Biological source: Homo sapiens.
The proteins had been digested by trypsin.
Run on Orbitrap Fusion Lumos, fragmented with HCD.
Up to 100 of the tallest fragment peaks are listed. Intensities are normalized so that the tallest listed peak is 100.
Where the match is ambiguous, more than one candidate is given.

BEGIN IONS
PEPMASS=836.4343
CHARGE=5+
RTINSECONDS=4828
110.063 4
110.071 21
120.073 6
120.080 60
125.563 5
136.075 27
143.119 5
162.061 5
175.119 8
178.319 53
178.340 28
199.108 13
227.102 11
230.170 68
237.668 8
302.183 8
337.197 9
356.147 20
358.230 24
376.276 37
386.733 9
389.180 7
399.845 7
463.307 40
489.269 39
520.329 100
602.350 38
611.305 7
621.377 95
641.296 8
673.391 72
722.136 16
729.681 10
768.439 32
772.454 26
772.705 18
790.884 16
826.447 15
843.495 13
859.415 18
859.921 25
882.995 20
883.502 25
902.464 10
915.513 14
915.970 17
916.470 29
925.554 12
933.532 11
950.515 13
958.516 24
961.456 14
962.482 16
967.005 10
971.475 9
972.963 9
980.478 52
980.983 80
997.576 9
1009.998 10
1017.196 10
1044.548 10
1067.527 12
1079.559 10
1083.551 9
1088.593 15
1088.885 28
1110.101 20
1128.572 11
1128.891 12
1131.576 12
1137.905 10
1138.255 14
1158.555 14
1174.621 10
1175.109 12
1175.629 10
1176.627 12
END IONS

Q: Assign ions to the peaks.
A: [(376.276, "y1 +K(tmt)"), (463.307, "y2 +S"), (520.329, "y3 +G"), (621.377, "y4 +T"), (768.439, "y5 +F"), (915.513, "y6 +F"), (1044.548, "y7 +E"), (1131.576, "y8 +S"), (826.447, "y10^2 +K(tmt)Y"), (882.995, "y11^2 +L"), (1110.101, "y15^2"), (1174.621, "y16^2 +E"), (358.230, "b1 +(tmt)-Q"), (489.269, "b2 +M"), (602.350, "b3 +I"), (673.391, "b4 +A"), (772.454, "b5 +V"), (843.495, "b6 +A"), (958.516, "b7 +D"), (790.884, "b12^2"), (859.415, "b13^2 +H"), (915.970, "b14^2 +L"), (980.478, "b15^2 +E"), (302.183, "y4-H2O^2"), (971.475, "b15-H2O^2"), (199.108, "internal EP-CO"), (227.102, "internal EP"), (356.147, "internal EPE"), (925.554, "internal PEEVLK(tmt)"), (110.071, "imm. H"), (120.080, "imm. F"), (136.075, "imm. Y"), (230.170, "whole tag"), (859.921, "b13^2 13C"), (883.502, "y11^2 13C"), (916.470, "b14^2 13C"), (980.983, "b15^2 13C")]

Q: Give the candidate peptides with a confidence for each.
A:
* (tmt)-QMIAVADENQNHHLEPEEVLK(tmt)YSEFFTGSK(tmt) | almost certain, 99%

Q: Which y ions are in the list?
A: y1, y2, y3, y4, y5, y6, y7, y8, y10, y11, y15 and y16.